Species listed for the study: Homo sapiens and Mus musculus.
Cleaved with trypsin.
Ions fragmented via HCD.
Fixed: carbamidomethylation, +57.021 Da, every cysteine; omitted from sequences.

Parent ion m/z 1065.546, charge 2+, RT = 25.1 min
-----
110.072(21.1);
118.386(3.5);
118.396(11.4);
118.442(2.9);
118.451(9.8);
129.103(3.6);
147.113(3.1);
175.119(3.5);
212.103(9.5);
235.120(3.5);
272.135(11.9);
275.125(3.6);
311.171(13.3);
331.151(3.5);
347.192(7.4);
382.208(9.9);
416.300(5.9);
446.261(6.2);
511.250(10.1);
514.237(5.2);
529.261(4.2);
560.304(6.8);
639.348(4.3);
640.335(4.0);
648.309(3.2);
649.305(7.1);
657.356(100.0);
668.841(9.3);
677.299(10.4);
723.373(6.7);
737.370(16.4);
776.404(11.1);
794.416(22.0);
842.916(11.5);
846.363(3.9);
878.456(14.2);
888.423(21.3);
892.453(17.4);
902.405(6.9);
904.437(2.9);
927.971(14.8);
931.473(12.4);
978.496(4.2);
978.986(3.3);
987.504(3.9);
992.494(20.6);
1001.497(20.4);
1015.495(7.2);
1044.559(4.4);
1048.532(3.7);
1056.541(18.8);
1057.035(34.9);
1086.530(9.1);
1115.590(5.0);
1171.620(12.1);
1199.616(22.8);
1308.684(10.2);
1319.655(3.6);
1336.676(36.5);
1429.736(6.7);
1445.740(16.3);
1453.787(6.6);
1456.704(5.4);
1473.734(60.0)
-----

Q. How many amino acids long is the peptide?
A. 19 residues long.

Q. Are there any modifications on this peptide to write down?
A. Modifications to report: none.

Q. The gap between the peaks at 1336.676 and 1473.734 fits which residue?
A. Between the peaks lies a gap of 137.058, matching histidine (H), for which the residue mass is 137.059.

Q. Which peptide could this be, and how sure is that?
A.
1. RDQNYPGAIAIHHPNVAEK, 99%

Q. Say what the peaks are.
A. y1 = 147.11, y3 = 347.19, y4 = 446.26, y5 = 560.30, y6 = 657.36, y7 = 794.42, y8 = 931.47, y9 = 1044.56, y10 = 1115.59, y14 = 1453.79, y18++ = 987.50, b2 = 272.14, b4 = 514.24, b5 = 677.30, b8 = 902.41, b9 = 1015.50, b10 = 1086.53, b11 = 1199.62, b12 = 1336.68, b12++ = 668.84, b13 = 1473.73, b13++ = 737.37, b15++ = 842.92, b16++ = 892.45, b17++ = 927.97, b18++ = 992.49, y1-H2O = 129.10, y6-H2O = 639.35, y6-NH3 = 640.34, y7-H2O = 776.40, y18-H2O++ = 978.50, y18-NH3++ = 978.99, b12-NH3 = 1319.66, b13-NH3 = 1456.70, a5 = 649.31, a11 = 1171.62, a12 = 1308.68, a13 = 1445.74, precursor-H2O++ = 1056.54, precursor-NH3++ = 1057.04, internal PN = 212.10, internal HP = 235.12, internal HH = 275.13, internal PNV = 311.17, internal PNVA = 382.21, internal PNVAE = 511.25, immonium H = 110.07

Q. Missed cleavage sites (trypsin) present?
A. 1, namely after R1.

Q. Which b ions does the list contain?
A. b2, b4, b5, b8, b9, b10, b11, b12, b13, b15, b16, b17 and b18.

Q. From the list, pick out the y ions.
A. y1, y3, y4, y5, y6, y7, y8, y9, y10, y14 and y18.